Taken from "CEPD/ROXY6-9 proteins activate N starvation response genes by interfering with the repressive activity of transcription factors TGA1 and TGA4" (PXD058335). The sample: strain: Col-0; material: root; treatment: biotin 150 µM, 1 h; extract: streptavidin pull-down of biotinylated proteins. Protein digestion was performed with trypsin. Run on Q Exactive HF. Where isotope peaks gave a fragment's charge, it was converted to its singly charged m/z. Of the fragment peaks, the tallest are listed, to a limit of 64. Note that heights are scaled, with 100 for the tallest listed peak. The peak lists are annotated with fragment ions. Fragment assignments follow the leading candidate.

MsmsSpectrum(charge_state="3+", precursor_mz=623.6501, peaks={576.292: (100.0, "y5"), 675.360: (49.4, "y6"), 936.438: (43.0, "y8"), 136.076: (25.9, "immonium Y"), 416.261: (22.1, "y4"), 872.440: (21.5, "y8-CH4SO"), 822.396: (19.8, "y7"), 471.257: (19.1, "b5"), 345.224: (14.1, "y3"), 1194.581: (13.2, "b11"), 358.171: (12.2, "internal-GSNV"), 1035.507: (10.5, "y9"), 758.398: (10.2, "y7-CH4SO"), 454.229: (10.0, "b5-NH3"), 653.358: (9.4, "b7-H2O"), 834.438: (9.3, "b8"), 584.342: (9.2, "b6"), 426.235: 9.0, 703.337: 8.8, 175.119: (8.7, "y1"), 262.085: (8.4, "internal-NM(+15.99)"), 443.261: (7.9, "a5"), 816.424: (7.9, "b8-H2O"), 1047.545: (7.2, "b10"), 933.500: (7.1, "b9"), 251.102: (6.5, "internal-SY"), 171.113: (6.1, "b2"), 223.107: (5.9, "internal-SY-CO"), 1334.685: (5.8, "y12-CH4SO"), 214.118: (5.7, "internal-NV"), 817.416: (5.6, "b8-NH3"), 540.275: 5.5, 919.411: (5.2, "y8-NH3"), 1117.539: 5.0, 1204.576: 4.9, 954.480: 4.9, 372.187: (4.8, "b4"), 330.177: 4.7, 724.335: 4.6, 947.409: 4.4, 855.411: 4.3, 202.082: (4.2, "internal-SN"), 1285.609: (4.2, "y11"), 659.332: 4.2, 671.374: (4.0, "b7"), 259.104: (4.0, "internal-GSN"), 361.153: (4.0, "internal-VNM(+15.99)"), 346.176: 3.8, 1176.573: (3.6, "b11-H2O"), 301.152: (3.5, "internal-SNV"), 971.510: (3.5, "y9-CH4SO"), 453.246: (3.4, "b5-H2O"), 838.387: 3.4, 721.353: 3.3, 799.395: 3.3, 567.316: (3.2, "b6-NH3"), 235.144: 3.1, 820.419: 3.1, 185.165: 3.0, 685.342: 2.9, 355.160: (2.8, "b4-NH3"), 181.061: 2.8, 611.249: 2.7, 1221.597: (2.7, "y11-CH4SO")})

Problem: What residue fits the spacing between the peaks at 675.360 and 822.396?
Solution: They sit 147.036 apart, and that matches methionine (M) with oxidation (residue mass 147.035).

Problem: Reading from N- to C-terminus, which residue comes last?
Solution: That is arginine (R).

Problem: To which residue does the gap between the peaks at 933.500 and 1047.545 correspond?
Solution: The spacing of 114.045 matches asparagine (N), whose residue mass is 114.043.

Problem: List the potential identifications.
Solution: {"IGSNVLSYVNM(+15.99)VC(+57.02)AGLR": "99%"}

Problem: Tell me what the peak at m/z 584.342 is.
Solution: Assignment for m/z 584.342: b6, i.e. the first 6 residues (IGSNVL), charge 1+.

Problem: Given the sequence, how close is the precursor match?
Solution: Calc. m/z 623.6501, error 0.0 ppm.